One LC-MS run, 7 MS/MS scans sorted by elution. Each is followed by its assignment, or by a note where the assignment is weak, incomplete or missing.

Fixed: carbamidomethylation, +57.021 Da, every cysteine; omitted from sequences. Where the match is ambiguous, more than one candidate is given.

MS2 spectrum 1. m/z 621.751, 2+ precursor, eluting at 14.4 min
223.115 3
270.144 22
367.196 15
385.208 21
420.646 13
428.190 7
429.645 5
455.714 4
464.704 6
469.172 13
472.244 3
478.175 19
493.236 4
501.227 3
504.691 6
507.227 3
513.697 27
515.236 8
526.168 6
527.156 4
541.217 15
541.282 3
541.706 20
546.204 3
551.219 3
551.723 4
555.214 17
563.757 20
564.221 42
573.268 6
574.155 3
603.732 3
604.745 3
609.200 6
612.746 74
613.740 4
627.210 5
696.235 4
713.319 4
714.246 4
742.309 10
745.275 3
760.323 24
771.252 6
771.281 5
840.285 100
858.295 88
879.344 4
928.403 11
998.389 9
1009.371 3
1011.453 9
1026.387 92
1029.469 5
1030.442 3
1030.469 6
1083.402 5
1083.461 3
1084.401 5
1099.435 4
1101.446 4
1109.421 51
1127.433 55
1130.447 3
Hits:
* RS(ph)SDTSGSPATP: 55%
* RSS(ph)DTSGSPATP: 45%
Marked peaks, taking the likeliest candidate:
- 385.208: y4
- 472.244: y5
- 526.168: b4
- 627.210: b5
- 714.246: b6
- 858.295: b8
- 429.645: b8^2
- 478.175: b9^2
- 1026.387: b10
- 513.697: b10^2
- 1127.433: b11
- 564.221: b11^2
- 270.144: y3-H2O
- 367.196: y4-H2O
- 428.190: b4-H3PO4
- 609.200: b5-H2O
- 696.235: b6-H2O
- 760.323: b8-H3PO4
- 840.285: b8-H2O
- 420.646: b8-H2O^2
- 469.172: b9-H2O^2
- 928.403: b10-H3PO4
- 1009.371: b10-NH3
- 464.704: b10-H3PO4^2
- 504.691: b10-H2O^2
- 1029.469: b11-H3PO4
- 1109.421: b11-H2O
- 515.236: b11-H3PO4^2
- 555.214: b11-H2O^2
- 998.389: a10
- 1099.435: a11
- 612.746: precursor-H2O^2
- 1030.469: b11-H3PO4 isotope

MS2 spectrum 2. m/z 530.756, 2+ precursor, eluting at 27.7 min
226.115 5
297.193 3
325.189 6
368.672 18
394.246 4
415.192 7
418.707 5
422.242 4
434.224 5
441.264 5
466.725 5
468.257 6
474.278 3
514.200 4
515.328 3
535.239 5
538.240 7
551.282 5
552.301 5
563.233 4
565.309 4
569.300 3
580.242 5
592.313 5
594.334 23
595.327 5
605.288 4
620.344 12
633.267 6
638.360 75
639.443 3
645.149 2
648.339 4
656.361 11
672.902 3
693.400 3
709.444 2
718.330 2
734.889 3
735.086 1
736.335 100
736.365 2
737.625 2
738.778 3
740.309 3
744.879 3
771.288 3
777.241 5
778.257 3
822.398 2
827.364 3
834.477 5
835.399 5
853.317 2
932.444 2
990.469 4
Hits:
* AGPVPTS(ph)PVR: 98%
Residues whose order the peaks leave open: A1-G2, S7-R10
Marked peaks:
- 538.240: y4
- 736.335: y6
- 368.672: y6^2
- 835.399: y7
- 932.444: y8
- 466.725: y8^2
- 226.115: b3
- 325.189: b4
- 422.242: b5
- 638.360: y6-H3PO4
- 718.330: y6-H2O
- 834.477: y8-H3PO4
- 592.313: b7-H3PO4
- 297.193: a4

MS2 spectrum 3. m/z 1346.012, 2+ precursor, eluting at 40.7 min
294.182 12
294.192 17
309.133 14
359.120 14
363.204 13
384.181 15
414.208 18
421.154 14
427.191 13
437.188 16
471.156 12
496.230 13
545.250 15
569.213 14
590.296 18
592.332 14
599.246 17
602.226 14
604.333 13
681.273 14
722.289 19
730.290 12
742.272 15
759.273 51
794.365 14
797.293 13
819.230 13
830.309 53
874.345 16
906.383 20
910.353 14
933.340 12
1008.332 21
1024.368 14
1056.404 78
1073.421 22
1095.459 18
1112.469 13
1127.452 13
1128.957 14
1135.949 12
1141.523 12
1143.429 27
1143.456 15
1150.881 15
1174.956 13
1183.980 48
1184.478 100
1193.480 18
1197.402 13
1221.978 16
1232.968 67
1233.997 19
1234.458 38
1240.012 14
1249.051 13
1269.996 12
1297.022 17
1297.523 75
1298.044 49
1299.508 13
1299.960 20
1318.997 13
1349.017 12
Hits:
* PEPPVSGEMDDNS(ph)LSPEACYECK: 40%
* PEPPVS(ph)GEMDDNSLSPEACYECK: 25%
* PEPPVSGEMDDNSLS(ph)PEACYECK: 20%
Marked peaks, taking the likeliest candidate:
- 599.246: y4
- 759.273: y5
- 830.309: y6
- 1056.404: y8
- 1143.429: y9
- 1232.968: y21^2
- 1183.980: y21-H3PO4^2
- 906.383: b9-H2O
- 1297.022: precursor-H3PO4^2
- 294.182: int(PPV)
- 1184.478: y21-H3PO4^2 isotope

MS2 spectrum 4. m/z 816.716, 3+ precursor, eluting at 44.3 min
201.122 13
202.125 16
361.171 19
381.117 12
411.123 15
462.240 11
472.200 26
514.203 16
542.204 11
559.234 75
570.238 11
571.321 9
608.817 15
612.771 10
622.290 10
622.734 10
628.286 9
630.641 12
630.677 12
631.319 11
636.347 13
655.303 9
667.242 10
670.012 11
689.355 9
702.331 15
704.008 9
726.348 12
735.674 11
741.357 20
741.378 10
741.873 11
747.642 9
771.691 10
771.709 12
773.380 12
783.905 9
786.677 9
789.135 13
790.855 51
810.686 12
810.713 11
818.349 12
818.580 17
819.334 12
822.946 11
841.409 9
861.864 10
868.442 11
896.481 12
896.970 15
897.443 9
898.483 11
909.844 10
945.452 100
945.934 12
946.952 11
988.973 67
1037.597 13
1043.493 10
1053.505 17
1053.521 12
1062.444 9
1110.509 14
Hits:
* DLDQSPLVSSSDS(ph)PPRPQPAFK: 45%
* DLDQSPLVSSS(ph)DSPPRPQPAFK: 5%
* DLDQSPLVSS(ph)SDSPPRPQPAFK: 5%
* another sequence or form: 45%
Marked peaks, taking the likeliest candidate:
- 1037.597: y9
- 790.855: y14^2
- 945.452: y17^2
- 988.973: y18^2
- 1110.509: y20^2
- 472.200: b4
- 559.234: b5
- 868.442: b8
- 741.873: y14-H3PO4^2
- 896.481: y17-H3PO4^2
- 542.204: b5-NH3
- 201.122: a2
- 810.713: precursor-H2O^3
- 361.171: int(VSSS)

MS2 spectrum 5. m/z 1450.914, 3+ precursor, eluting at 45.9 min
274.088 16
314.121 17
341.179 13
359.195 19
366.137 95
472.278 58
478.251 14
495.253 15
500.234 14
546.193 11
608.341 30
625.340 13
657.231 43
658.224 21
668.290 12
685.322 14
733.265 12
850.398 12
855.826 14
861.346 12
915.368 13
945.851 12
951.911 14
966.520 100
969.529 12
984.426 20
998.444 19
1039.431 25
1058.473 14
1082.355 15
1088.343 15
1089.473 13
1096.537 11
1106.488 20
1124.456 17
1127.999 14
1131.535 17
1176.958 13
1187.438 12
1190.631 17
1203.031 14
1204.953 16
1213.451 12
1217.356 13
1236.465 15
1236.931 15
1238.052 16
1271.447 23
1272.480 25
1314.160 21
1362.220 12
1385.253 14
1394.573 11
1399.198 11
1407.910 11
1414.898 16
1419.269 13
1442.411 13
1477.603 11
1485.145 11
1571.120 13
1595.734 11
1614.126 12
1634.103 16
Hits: unassigned

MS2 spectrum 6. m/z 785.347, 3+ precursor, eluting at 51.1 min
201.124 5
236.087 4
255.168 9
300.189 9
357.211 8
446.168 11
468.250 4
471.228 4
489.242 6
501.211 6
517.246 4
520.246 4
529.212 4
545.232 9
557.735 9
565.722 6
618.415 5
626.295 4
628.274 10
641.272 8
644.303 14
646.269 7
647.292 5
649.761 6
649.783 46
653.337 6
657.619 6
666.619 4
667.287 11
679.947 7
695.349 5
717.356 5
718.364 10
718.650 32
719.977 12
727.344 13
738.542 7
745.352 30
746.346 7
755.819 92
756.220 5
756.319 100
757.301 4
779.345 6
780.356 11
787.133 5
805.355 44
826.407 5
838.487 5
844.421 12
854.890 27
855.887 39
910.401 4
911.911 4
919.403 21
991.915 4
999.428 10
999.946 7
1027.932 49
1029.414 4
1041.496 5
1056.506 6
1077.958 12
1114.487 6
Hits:
* SLVGCEVVPDPSPDHLY(ph)SFR: 90%
Residues whose order the peaks leave open: S1-L2, P9-D10, P11-S12, P13-R20
Marked peaks:
- 1114.487: y8
- 557.735: y8^2
- 649.783: y10^2
- 755.819: y12^2
- 805.355: y13^2
- 854.890: y14^2
- 919.403: y15^2
- 999.428: y16^2
- 1027.932: y17^2
- 718.650: y18^3
- 201.124: b2
- 300.189: b3
- 357.211: b4
- 517.246: b5
- 745.352: b7
- 844.421: b8
- 1056.506: b10
- 641.272: y10-NH3^2
- 910.401: y15-H2O^2
- 628.274: b6-H2O
- 727.344: b7-H2O
- 826.407: b8-H2O
- 717.356: a7
- 779.345: precursor-H2O^3
- 446.168: int(VGCE)
- 756.319: y12^2 isotope

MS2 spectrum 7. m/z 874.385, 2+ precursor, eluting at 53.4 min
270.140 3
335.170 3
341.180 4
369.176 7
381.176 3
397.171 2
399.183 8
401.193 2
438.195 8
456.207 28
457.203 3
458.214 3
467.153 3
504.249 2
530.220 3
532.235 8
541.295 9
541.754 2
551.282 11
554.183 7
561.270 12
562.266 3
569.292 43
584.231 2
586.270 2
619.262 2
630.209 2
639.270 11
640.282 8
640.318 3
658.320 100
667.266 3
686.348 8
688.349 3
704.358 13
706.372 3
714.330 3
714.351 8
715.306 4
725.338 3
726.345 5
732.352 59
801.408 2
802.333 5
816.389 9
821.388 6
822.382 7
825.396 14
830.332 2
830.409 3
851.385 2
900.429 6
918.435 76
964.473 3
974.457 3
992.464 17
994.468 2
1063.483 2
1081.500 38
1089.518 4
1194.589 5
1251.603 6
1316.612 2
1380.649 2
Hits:
* SLS(ph)EGLYPYPPEMGK: 65%
* S(ph)LSEGLYPYPPEMGK: 35%
Marked peaks, taking the likeliest candidate:
- 335.170: y3
- 561.270: y5
- 658.320: y6
- 821.388: y7
- 918.435: y8
- 1081.500: y9
- 1194.589: y10
- 1251.603: y11
- 1380.649: y12
- 554.183: b5
- 667.266: b6
- 830.332: b7
- 640.318: y6-H2O
- 900.429: y8-H2O
- 1063.483: y9-H2O
- 725.338: y13-H3PO4^2
- 270.140: b3-H3PO4
- 399.183: b4-H3PO4
- 456.207: b5-H3PO4
- 569.292: b6-H3PO4
- 732.352: b7-H3PO4
- 992.464: b9-H3PO4
- 1089.518: b10-H3PO4
- 639.270: a6
- 802.333: a7
- 825.396: precursor-H3PO4^2
- 467.153: int(LS(ph)EG)
- 715.306: int(PYPPEM)

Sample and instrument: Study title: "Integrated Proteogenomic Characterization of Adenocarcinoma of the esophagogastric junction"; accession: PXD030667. The sample was sourced from Homo sapiens. Proteogenomic study of adenocarcinoma of the esophagogastric junction (AEG), profiling the proteome and phosphoproteome of tumor tissues and paired normal adjacent tissues from 103 untreated patients. Tumor versus normal differences and proteomic subtypes of tumors were examined. Tissue ground in liquid nitrogen, Triton X-100 lysis, TCA precipitation, trypsin digestion; IMAC phosphopeptide enrichment for phosphoproteome; nanoElute nanoLC on 25 cm C18 column, timsTOF Pro in PASEF mode. The protease used was trypsin.